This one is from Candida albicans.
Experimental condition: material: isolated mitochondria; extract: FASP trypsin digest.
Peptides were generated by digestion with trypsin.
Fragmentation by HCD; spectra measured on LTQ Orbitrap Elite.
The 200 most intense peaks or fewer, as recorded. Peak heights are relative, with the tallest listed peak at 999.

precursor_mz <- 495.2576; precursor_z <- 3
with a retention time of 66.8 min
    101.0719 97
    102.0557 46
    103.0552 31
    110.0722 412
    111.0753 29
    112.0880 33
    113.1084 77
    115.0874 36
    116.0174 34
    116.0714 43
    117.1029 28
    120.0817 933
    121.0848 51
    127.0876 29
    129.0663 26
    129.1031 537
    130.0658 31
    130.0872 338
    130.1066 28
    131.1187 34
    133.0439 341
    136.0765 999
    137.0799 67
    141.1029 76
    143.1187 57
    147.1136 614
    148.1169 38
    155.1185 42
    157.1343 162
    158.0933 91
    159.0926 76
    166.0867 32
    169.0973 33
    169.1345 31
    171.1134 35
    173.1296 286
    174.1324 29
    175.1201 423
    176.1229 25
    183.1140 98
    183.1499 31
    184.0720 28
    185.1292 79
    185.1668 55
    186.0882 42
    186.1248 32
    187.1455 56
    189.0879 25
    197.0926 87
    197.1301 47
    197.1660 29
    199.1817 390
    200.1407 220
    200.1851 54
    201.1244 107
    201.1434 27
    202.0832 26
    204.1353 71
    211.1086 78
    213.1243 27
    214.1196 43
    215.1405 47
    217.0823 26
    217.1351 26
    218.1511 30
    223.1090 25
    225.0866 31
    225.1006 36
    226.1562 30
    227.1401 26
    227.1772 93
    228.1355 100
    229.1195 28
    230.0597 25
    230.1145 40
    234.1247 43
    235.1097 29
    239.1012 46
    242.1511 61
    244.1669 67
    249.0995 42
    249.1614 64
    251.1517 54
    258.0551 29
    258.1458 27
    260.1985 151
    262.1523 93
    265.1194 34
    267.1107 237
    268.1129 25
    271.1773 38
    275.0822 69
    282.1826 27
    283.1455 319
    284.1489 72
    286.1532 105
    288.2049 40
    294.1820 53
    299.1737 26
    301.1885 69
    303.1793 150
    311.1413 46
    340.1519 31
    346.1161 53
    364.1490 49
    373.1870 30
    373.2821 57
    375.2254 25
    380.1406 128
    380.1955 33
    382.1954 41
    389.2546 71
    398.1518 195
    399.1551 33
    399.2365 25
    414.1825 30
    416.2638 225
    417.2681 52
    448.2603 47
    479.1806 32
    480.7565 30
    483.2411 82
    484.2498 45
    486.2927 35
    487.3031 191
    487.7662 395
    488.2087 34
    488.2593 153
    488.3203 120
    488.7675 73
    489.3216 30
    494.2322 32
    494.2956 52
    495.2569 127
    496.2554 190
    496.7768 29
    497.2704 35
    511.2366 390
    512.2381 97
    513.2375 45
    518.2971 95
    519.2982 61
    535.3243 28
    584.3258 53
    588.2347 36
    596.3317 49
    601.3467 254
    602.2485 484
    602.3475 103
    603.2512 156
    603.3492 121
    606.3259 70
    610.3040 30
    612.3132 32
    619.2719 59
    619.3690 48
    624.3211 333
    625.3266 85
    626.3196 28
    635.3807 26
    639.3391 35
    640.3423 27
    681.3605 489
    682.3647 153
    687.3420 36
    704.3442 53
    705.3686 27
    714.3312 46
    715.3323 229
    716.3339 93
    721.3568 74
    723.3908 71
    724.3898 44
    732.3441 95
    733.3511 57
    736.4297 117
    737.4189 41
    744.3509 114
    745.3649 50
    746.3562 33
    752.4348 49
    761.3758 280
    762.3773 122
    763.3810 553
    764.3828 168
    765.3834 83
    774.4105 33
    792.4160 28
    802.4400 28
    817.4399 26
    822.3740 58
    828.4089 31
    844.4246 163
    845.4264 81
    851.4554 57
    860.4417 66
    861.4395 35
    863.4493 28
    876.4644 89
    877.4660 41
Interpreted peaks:
y1 175.1201
y2 303.1793
y3 416.2638
y4 487.3031
y5 601.3467
y6 761.3758
y7 860.4417
b2 267.1107
b3 398.1518
b4 511.2366
b5 624.3211
b6 723.3908
y1-17 158.0933
y2-17 286.1532
y3-17 399.2365
y6-17 744.3509
b2-18 249.0995
b3-18 380.1406
a4 483.2411
precursor^3 495.2569
int(NAI) 299.1737
immonium Q 101.0719
immonium E 102.0557
immonium H 110.0722
immonium R-17 112.0880
immonium C(cam) 133.0439
immonium H M+1 111.0753
y1 M+1 176.1229
b2 M+1 268.1129
b3 M+1 399.1551
y3 M+1 417.2681
b4 M+1 512.2381
b4 M+2 513.2375
y5 M+1 602.3475
b5 M+1 625.3266
b6 M+1 724.3898
y6 M+1 762.3773
y7 M+1 861.4395
Putative peptide: HEMILVC[Carbamidomethyl]NAIQR [near certain]
Modifications: carbamidomethylation on C7
Molecular formula: C62H106N20O18S2
Theoretical neutral mass: 1482.7435 Da
Mass error: +5.0 ppm
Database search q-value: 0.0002
Stretches of unproven order: H1-E2
Apparently also in the isolation window: FYYETLR (2+, m/z 496.25): y2 288.2049, b2 311.1413, y3 389.2546, y4 518.2971, b4 603.2512, y5 681.3605, y6 844.4246